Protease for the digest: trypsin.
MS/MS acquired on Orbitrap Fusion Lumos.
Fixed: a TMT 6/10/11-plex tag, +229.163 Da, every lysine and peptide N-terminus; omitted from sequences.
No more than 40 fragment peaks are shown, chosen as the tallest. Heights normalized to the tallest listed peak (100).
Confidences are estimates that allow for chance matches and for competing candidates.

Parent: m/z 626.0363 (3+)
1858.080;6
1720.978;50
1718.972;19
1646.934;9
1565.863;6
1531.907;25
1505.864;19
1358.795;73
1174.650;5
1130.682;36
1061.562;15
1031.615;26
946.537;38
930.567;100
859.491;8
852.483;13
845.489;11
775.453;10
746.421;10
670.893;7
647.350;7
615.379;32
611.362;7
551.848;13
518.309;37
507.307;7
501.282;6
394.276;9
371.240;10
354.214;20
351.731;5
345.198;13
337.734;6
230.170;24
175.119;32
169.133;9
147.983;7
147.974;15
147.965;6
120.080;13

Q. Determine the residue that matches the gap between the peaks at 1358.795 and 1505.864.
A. Difference 147.069, in line with phenylalanine (F) (residue mass 147.068).

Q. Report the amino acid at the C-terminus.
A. Arginine (R)

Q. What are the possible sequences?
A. DKLDTVVEFPVR
Chance of being right: 0.99

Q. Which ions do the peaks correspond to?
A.
* 930.57 = b4
* 1358.80 = b8
* 946.54 = y8
* 518.31 = y4
* 1130.68 = b6
* 615.38 = b7^2
* 175.12 = y1
* 1031.62 = b5
* 1531.91 = y11
* 230.17 = tag ion
* 354.21 = y3-NH3
* 1505.86 = b9
* 1061.56 = y9
* 345.20 = b1
* 120.08 = imm F
* 845.49 = y7
* 746.42 = y6
* 371.24 = y3
* 647.35 = y5
* 507.31 = b5-H2O^2
* 670.89 = b8-H2O^2
* 501.28 = y4-NH3
* 1174.65 = y10
* 351.73 = b2^2